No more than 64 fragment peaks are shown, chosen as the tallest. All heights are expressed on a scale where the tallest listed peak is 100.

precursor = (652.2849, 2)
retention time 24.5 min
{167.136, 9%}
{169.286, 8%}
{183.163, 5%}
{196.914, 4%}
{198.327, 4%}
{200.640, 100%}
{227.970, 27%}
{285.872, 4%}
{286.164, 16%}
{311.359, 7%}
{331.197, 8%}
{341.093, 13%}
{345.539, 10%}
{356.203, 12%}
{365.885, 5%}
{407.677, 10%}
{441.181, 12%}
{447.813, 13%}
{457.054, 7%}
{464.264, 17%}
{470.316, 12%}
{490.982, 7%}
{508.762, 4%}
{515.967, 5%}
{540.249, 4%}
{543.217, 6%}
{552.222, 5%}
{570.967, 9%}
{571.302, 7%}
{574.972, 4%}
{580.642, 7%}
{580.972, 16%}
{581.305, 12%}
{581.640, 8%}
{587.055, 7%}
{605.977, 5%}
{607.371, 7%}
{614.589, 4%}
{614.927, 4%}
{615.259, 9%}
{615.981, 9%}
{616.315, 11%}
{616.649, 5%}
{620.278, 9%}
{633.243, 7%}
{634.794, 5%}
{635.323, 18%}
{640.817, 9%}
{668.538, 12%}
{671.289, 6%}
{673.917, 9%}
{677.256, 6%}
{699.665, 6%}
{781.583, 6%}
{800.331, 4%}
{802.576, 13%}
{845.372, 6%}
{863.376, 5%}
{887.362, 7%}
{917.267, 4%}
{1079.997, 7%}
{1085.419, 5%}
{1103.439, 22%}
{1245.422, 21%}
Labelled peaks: 441.181 = y3; 540.249 = y4; 671.289 = y5; 800.331 = y6; 887.362 = y7; 1103.439 = y9; 552.222 = y9(2+); 863.376 = b8; 1085.419 = y9-H2O; 543.217 = y9-H2O(2+); 615.259 = b6-H2O; 845.372 = b8-H2O; 620.278 = prec-CH4SO(2+)
ID: TVDTSEMVM(+15.99)M(+15.99)K
P(correct): 90%
Next best: none in contention
Modifications: oxidation on M9 and oxidation on M10; Precursor error: +3.6 ppm; Intensity explained: 16%; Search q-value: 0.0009

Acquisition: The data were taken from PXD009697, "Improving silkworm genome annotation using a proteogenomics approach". The sample was prepared from Bombyx mori. Proteogenomic reannotation of the silkworm genome using about 9.8 million mass spectra pooled from earlier proteomics analyses of many silkworm tissues (silk glands, gonads, head, brain, endocrine glands, hemolymph, fat body, embryo) of domestic silkworm and posterior silk gland of wild silkworm. Spectra were searched to find new genes, splice variants and corrected gene models. Digestion: trypsin. Acquisition instrument: LTQ Orbitrap.